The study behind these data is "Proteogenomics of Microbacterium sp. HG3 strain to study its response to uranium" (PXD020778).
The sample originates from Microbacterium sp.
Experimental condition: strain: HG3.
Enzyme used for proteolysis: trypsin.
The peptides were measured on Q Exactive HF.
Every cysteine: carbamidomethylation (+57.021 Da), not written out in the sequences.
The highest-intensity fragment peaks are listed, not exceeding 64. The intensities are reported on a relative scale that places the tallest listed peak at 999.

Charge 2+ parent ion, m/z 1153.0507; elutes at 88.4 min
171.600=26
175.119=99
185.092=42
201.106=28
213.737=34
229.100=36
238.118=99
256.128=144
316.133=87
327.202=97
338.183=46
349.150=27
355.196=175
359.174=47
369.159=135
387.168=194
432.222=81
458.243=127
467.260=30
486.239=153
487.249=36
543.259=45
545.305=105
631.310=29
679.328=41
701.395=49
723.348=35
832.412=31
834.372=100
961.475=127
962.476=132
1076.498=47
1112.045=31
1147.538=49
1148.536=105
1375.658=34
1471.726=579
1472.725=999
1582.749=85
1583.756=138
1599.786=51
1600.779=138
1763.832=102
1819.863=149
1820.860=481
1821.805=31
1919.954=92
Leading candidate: MPSAVGYQPNLADEMGVLQER
P(correct): 99%
Next best: -
Precursor mass error: -0.4 ppm
Explained intensity: 75%
Bonds covered: 14 of 20
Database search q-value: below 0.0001
Observed mass: 2304.087 Da
Residues the ladder does not order: M1-P2, P9-L11, E14-M15, G16-V17, Q19-E20
What each peak is: y1 (175.12) | int. PS (185.09) | a2 (201.11) | b2 (229.10) | int. PSA-H2O (238.12) | int. PSA (256.13) | b3 (316.13) | int. GYQ (349.15) | int. PSAV (355.20) | a4 (359.17) | b4-H2O (369.16) | b4 (387.17) | y3 (432.22) | a5 (458.24) | b5 (486.24) | b6 (543.26) | y4 (545.31) | y12-NH3^2 (679.33) | y6 (701.40) | b8 (834.37) | y8 (961.48) | y8 isotope (962.48) | y9 (1076.50) | y10 (1147.54) | y13 (1471.73) | y13 isotope (1472.73) | y14-NH3 (1582.75) | y14-NH3 isotope (1583.76) | y14 (1599.79) | y16 (1819.86)